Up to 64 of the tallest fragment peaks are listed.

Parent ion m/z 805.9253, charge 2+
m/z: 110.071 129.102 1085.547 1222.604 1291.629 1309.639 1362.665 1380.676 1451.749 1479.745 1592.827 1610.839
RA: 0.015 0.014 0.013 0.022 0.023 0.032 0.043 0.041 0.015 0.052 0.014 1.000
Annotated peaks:
ion	m/z
b9	1085.55
b10	1222.60
b11	1309.64
b12	1380.68
b13	1479.75
b11-H2O	1291.63
b12-H2O	1362.67
a13	1451.75
parent	1610.84
imm H	110.07
Rank 1: KLEENLQETHSAVL
Confidence in the match: 90%
Mods: none; Molecular formula: C69H115N19O25; Error: +3.0 ppm; Intensity explained: 98%; Bond coverage: 5 of 13; Protein: Solute carrier family 35 member F2 (SLC35F2, Q8IXU6); Organism: Homo sapiens; Precursor neutral mass: 1609.836 Da; Order not shown by the fragments: K1-T9

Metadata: The sample comes from Homo sapiens. Sample conditions: run type: fraction series; strain: SK-N-MC expressing HLA-A*02:01; material: cells; health: Ewing sarcoma; treatment: untreated; extract: HLA class I peptides (bb7.2 immunoprecipitation); fraction: 8. The peptides were not produced by a protease digestion step. The experiment used Orbitrap Fusion as its mass spectrometer.